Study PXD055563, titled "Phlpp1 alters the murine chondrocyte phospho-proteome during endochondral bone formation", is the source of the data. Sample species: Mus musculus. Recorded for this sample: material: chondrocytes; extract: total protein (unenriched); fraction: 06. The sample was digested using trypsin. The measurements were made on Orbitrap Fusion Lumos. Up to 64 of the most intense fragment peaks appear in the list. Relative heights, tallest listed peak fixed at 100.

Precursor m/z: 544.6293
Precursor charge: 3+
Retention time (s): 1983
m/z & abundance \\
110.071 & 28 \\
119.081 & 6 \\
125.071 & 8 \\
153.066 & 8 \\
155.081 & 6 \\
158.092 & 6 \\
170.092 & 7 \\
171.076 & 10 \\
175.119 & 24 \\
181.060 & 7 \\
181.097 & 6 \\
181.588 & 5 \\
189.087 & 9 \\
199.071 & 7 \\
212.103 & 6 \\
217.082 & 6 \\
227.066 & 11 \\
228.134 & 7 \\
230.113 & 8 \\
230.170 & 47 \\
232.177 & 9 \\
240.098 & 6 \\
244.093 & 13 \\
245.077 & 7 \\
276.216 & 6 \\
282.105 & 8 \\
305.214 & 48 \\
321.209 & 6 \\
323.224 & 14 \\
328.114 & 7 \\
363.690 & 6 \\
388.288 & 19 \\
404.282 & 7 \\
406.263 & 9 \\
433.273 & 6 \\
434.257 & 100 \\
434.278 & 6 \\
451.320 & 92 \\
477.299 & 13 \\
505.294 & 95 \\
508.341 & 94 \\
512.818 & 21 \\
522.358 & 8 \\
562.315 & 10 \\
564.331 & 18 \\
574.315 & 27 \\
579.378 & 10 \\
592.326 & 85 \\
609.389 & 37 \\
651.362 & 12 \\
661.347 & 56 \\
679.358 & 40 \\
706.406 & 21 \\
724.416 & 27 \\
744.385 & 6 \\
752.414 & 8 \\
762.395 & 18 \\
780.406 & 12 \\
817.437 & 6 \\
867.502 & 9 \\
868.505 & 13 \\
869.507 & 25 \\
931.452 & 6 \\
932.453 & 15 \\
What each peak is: y1 +K(+304.21) at 451.320, y2 +G at 508.341, y3 +T at 609.389, y4 +D at 724.416, b1 +(+304.21)-E at 434.257, b2 +A at 505.294, b3 +S at 592.326, b4 +S at 679.358, b5 +T at 780.406, y4-H2O at 706.406, b3-H2O at 574.315, b4-H2O at 661.347, b5-H2O at 762.395, a1 at 406.263, a2 at 477.299, a3 at 564.331, a4 at 651.362, a5 at 752.414, internal ST-H2O at 171.076, internal ST at 189.087, internal DT-H2O at 199.071, internal TQ-H2O at 212.103, internal DT at 217.082, internal TQ at 230.113, internal QD at 244.093, whole tag at 305.214
Sequence: (+304.21)-EASSTQDTGK(+304.21)
Probability: 99%
Formula: C55[13C]14H116N14[15N]4O26
Error: +0.1 ppm
Matched intensity: 68%
Precursor neutral mass: 1630.866 Da